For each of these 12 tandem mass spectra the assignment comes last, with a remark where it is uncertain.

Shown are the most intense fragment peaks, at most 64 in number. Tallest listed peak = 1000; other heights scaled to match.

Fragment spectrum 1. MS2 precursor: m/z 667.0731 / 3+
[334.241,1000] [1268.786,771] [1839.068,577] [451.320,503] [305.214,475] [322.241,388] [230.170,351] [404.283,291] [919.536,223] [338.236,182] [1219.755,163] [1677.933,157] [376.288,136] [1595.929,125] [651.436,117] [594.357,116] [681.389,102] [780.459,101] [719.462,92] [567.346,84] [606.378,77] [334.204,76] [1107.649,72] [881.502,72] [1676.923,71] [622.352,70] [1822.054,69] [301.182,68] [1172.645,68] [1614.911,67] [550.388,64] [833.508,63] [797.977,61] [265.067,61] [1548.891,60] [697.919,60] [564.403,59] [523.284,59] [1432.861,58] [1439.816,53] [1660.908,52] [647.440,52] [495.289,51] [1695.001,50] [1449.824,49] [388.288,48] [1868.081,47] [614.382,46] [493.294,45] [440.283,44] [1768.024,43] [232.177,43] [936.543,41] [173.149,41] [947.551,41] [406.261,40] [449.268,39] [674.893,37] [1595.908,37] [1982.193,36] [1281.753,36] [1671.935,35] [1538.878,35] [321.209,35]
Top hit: not identified
Measured neutral mass: 1998.197 Da

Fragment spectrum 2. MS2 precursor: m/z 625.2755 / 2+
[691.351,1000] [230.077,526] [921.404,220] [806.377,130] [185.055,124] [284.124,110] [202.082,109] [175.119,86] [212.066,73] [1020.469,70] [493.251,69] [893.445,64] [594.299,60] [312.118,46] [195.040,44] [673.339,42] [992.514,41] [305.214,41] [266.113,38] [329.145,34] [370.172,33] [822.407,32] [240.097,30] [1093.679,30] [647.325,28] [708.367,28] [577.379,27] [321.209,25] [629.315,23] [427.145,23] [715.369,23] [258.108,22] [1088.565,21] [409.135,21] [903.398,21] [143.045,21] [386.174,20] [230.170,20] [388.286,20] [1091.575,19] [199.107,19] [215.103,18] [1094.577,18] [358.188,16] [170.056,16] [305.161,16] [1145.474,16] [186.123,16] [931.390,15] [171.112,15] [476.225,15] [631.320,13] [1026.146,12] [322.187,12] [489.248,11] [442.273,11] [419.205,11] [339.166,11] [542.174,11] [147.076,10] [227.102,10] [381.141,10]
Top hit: no peptide assigned
Measured neutral mass: 1248.536 Da

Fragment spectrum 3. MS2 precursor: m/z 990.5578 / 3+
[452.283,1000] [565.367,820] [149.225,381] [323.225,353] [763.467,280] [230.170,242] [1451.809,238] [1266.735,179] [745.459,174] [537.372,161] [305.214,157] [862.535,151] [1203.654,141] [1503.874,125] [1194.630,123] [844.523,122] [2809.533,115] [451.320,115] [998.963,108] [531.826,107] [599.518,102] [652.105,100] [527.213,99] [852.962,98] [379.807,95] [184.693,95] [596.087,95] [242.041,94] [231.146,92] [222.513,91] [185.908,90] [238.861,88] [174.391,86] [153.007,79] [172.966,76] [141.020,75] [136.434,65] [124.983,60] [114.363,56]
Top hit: unknown
Measured neutral mass: 2968.652 Da

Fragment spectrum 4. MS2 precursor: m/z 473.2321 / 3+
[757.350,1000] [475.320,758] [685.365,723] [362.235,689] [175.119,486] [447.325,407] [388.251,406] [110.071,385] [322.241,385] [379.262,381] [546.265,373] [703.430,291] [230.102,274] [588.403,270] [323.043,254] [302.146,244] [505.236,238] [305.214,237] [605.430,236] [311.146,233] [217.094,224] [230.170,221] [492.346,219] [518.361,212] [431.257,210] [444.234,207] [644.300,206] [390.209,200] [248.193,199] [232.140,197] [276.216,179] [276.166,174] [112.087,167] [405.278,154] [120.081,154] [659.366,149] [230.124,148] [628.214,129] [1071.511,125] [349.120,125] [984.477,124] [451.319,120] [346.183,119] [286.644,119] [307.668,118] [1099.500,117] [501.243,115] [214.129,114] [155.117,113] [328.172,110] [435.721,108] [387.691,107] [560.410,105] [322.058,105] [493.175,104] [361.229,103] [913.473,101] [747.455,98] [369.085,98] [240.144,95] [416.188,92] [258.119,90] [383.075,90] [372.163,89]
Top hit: not identified
Measured neutral mass: 1416.674 Da

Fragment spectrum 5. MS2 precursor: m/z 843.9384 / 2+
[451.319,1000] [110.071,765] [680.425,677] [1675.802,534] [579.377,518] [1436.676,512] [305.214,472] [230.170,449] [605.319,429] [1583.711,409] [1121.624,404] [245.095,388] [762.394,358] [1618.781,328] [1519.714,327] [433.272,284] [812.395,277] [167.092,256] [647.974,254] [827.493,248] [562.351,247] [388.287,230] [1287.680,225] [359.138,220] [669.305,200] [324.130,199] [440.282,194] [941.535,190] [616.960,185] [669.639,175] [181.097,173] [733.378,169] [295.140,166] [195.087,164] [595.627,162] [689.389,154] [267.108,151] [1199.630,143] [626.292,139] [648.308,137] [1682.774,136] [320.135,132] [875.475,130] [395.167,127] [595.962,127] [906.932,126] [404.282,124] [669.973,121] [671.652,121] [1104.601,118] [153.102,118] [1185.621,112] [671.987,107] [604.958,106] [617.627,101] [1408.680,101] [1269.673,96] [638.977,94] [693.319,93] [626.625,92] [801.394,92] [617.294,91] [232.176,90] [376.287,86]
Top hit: [+304.2071]-VNEDIPDC[+45.9877]K[+304.2071]
Chance of being right: 45%
Other contenders: something unlisted (55%)
Measured neutral mass: 1685.862 Da
Peak annotations: cleaved tag = 305.214, a1 = 376.287, b1 = 404.282, y1 = 451.319, b4 = 762.394, y4 = 812.395, b5 = 875.475

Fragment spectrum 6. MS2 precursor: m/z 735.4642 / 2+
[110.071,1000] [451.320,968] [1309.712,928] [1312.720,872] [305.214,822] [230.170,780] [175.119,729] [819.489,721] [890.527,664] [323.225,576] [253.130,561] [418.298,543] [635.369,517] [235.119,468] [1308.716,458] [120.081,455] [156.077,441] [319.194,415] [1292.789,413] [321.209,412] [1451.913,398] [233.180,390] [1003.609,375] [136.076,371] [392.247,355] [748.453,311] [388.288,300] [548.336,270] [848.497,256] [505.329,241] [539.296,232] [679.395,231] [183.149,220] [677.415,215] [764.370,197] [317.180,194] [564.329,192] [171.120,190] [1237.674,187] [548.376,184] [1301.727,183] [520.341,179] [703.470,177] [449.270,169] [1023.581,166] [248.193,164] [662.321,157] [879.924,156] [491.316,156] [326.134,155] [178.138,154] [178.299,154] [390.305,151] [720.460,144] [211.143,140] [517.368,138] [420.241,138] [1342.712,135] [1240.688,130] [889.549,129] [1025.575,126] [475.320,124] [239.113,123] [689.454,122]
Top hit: not identified
Measured neutral mass: 1468.914 Da

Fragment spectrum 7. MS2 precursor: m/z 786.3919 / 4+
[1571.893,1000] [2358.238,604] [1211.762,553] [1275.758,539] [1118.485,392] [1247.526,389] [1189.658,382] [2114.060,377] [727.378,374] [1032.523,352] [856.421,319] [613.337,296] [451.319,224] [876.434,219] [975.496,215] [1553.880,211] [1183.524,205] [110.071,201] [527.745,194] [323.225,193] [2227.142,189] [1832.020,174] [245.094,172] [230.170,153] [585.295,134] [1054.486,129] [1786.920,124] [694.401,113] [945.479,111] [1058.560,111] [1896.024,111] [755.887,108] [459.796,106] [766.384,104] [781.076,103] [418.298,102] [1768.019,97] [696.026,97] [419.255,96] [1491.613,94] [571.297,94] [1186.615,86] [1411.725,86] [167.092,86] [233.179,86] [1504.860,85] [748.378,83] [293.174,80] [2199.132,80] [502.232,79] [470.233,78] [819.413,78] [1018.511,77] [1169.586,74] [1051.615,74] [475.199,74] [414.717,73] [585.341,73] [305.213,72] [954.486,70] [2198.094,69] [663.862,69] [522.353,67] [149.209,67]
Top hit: not identified
Measured neutral mass: 3141.538 Da

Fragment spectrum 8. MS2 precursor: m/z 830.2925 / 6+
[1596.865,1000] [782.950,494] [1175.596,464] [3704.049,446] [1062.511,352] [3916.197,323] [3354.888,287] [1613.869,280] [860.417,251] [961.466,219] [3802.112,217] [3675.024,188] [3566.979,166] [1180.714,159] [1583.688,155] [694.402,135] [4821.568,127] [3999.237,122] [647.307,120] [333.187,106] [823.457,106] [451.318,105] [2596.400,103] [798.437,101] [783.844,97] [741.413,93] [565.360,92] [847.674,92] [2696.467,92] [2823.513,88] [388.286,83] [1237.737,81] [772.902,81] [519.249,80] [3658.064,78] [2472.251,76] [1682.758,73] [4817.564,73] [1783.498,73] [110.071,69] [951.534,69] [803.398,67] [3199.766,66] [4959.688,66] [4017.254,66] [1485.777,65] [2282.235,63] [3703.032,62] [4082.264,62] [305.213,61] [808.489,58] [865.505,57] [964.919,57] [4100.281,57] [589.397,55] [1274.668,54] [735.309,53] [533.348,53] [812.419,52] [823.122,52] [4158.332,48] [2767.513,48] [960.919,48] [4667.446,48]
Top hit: [+304.2071]-K[+304.2071]GSLADGPEENK[+304.2071]EQAEVAGVK[+304.2071]PNHVLTTGGVQADASR
Chance of being right: 99%
Other contenders: none found
Calculated monoisotopic mass: 4975.7109 Da | Mass error: +0.1 ppm | From protein: Myosin light chain kinase 3 (Mylk3, Q3UIZ8) | Taxon: Mus musculus | Measured neutral mass: 4975.711 Da
Peak annotations: H immonium = 110.071, cleaved tag = 305.213, y3 = 333.187, y5 = 519.249, b5^2 = 533.348, int GVK[+304.2071] = 589.397, y6 = 647.307, y8 = 803.398, b15^3 = 823.122, b15^3 M+1 = 823.457, y9 = 860.417, y10 = 961.466, y11 = 1062.511, y12 = 1175.596, b6 = 1180.714, b7 = 1237.737, y13 = 1274.668, b23^2 = 1783.498, y20 = 2282.235, b16 = 2596.400, b19 = 2823.513, b21 = 3354.888, a24 = 3675.024, b24 = 3703.032, b25 = 3802.112, b27-NH3 = 3999.237, b28-NH3 = 4100.281

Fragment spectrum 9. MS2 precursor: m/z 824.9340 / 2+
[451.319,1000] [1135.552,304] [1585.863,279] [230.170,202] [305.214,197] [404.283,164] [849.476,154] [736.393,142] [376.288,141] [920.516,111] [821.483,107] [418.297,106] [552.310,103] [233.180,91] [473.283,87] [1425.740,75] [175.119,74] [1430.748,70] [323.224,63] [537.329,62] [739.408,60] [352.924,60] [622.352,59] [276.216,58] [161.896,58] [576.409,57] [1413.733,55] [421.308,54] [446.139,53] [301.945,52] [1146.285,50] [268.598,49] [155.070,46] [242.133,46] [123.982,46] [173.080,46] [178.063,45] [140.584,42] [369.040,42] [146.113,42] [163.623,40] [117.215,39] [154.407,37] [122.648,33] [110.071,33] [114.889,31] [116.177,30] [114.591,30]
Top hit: no confident match
Measured neutral mass: 1647.853 Da

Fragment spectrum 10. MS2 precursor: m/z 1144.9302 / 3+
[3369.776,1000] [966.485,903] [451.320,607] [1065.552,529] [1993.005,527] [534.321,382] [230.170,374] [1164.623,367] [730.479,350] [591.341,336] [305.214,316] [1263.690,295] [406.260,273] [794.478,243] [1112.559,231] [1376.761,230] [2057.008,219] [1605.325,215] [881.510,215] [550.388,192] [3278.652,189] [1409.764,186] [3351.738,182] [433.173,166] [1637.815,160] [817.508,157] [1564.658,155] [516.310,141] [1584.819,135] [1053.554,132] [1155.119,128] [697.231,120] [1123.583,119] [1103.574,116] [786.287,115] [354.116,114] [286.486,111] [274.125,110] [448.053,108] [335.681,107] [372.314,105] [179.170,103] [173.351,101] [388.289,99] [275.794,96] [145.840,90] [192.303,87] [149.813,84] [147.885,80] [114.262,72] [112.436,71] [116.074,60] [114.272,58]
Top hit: no reliable match
Measured neutral mass: 3431.769 Da

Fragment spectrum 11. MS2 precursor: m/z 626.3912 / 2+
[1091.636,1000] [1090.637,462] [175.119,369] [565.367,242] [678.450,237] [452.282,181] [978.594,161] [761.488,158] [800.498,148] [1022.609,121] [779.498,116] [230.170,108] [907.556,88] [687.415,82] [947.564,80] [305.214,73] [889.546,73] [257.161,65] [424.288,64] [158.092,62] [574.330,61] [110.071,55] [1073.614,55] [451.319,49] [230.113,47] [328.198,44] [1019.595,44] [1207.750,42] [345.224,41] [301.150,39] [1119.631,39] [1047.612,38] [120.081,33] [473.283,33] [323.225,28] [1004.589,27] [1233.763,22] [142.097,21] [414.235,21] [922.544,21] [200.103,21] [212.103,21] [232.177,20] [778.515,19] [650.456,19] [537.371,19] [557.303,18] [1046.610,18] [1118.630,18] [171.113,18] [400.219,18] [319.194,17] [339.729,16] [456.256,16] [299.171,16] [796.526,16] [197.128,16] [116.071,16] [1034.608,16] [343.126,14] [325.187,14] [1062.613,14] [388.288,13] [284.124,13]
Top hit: [+304.2071]-FLLGAASLR
Chance of being right: 30%
Other contenders: something unlisted (70%)
Measured neutral mass: 1250.768 Da
Peak annotations: F immonium = 120.081, y1-NH3 = 158.092, y1 = 175.119, int GAA = 200.103, int AAS-H2O = 212.103, int AAS = 230.113, cleaved tag = 305.214, a1 = 424.288, b1 = 452.282, a2 = 537.371, y6-NH3 = 557.303, b2 = 565.367, y6 = 574.330, a3 = 650.456, b3 = 678.450, y7 = 687.415, y8 = 800.498

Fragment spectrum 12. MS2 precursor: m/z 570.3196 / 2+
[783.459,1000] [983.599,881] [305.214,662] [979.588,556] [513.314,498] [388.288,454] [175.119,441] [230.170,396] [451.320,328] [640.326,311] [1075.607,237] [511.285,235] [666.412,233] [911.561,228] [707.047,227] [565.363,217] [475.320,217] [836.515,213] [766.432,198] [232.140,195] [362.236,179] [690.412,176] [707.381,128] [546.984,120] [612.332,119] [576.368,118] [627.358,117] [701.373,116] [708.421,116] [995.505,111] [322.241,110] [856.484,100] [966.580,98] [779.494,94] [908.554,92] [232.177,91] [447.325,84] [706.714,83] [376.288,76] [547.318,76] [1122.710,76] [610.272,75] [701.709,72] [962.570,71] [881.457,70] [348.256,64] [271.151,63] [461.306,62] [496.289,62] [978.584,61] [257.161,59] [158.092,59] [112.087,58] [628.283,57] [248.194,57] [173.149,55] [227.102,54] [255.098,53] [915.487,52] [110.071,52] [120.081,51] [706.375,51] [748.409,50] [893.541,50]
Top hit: none found
Measured neutral mass: 1138.625 Da

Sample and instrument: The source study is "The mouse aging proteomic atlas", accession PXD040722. The sample was sourced from Mus musculus. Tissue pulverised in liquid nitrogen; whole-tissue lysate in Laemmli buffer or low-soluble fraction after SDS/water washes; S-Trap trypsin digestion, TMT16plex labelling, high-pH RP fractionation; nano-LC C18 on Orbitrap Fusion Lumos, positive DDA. The peptides result from digestion with trypsin. Run on Orbitrap Fusion Lumos.